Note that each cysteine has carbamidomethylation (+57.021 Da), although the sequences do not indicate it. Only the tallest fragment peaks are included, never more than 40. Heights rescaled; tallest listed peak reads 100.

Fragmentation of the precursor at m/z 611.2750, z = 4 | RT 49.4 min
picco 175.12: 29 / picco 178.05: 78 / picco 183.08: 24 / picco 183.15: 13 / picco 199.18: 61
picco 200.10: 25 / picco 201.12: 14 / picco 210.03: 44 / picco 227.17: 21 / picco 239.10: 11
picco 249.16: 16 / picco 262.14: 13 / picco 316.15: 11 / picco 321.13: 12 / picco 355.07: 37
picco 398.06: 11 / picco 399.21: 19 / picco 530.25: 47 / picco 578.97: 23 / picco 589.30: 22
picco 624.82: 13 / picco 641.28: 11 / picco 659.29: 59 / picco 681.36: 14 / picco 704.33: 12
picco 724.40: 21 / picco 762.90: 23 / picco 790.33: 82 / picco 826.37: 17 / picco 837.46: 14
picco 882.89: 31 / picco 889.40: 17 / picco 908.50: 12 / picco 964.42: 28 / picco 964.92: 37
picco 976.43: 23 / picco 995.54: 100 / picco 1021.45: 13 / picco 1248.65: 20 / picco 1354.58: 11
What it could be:
* AQSDLYNWRGSGMSVMEMSHR (99%)
Share of listed intensity explained: 41%; Cleavages seen: 10 of 20; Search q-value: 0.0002; Precursor neutral mass: 2441.071 Da; Order not shown by the fragments: A1-Q2, S3-L5, N7-M13, S19-H20
Peak identities: 790.33 is y6, 659.29 is y5, 530.25 is y4, 964.92 is y16²⁺ 13C, 882.89 is y15²⁺, 175.12 is y1, 964.42 is y16²⁺, 200.10 is b2, 183.08 is b2-NH3, 976.43 is y8, 399.21 is y3, 889.40 is y7, 641.28 is y5-H2O, 316.15 is internal-SDL

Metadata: Source organism: Arabidopsis thaliana. enzyme=trypsin. Fragmentation was carried out by HCD, with Q Exactive as the instrument.